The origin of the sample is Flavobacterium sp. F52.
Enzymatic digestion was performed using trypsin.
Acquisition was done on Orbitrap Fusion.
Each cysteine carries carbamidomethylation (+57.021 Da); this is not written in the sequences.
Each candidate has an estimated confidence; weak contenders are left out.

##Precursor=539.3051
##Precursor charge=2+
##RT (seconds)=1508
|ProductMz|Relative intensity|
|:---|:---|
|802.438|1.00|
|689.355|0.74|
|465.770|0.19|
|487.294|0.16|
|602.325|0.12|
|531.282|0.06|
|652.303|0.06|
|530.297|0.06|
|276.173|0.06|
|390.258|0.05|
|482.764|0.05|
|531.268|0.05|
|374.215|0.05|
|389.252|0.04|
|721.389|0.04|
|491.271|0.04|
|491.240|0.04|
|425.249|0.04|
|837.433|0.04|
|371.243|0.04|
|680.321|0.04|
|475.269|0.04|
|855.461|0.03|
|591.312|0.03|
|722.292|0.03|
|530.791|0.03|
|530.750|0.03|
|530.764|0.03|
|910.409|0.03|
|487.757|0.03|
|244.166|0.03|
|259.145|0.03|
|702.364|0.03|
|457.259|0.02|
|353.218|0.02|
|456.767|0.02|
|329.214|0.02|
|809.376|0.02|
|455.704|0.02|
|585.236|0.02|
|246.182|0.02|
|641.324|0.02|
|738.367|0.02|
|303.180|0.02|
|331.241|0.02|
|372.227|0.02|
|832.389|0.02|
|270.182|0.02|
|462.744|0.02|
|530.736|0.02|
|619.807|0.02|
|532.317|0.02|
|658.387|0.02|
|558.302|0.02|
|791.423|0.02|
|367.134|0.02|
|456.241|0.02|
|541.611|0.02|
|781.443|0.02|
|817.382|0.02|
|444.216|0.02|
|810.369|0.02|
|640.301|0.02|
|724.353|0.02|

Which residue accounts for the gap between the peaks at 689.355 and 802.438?
Peak-to-peak difference 113.083; matches leucine or isoleucine (L/I), residue mass 113.084.

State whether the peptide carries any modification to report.
Nope.

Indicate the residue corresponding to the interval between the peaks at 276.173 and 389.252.
That is a gap of 113.079, so it matches leucine or isoleucine (L/I) (residue mass 113.084).

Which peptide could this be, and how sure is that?
FKLSDIQAR, probability 99%

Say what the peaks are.
- b2-NH3, 259.145
- b2, 276.173
- int KLS, 329.214
- b3-H2O, 371.243
- b3-NH3, 372.227
- y3, 374.215
- b3, 389.252
- y8-H2O(2+), 456.767
- y8-NH3(2+), 457.259
- y8(2+), 465.770
- y4, 487.294
- prec-H2O(2+), 530.297
- prec-NH3(2+), 530.791
- b5, 591.312
- y5, 602.325
- y6, 689.355
- y7, 802.438